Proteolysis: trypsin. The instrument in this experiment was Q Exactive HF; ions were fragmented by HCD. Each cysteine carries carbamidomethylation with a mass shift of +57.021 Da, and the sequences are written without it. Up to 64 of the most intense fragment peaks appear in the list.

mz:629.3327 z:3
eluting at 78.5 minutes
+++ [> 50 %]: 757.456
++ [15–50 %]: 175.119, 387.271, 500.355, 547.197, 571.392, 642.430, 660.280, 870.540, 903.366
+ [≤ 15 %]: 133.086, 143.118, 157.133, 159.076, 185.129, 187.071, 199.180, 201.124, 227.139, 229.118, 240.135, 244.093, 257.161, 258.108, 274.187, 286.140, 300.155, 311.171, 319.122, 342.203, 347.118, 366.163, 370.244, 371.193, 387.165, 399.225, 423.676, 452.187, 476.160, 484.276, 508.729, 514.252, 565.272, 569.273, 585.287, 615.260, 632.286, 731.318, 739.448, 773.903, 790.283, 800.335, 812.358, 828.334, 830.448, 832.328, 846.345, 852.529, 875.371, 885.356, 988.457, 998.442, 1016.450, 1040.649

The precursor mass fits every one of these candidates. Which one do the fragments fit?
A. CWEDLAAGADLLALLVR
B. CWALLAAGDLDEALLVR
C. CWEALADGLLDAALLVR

The answer is C.

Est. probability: 0.99
Labelled peaks: 757.456 = y7; 870.540 = y8; 642.430 = y6; 571.392 = y5; 903.366 = b8; 500.355 = y4; 547.197 = b4; 387.271 = y3; 175.119 = y1; 660.280 = b5; 274.187 = y2; 229.118 = int LD; 1016.450 = b9; 476.160 = b3; 731.318 = b6; 187.071 = int AD; 347.118 = b2; 201.124 = int LD-CO; 319.122 = a2; 828.334 = b7-H2O; 300.155 = int LAD; 371.193 = int ALAD; 885.356 = b8-H2O; 632.286 = a5; 244.093 = int ADG; 875.371 = a8; 998.442 = b9-H2O; 286.140 = int DGL; 258.108 = int DAA; 257.161 = y2-NH3; 370.244 = y3-NH3; 399.225 = int DGLL; 387.165 = int WEA; 988.457 = a9; 852.529 = y8-H2O; 846.345 = b7; 342.203 = int LLD; 185.129 = int AL; 739.448 = y7-H2O; 157.133 = int AL-CO; 1040.649 = y10; 159.076 = int AD-CO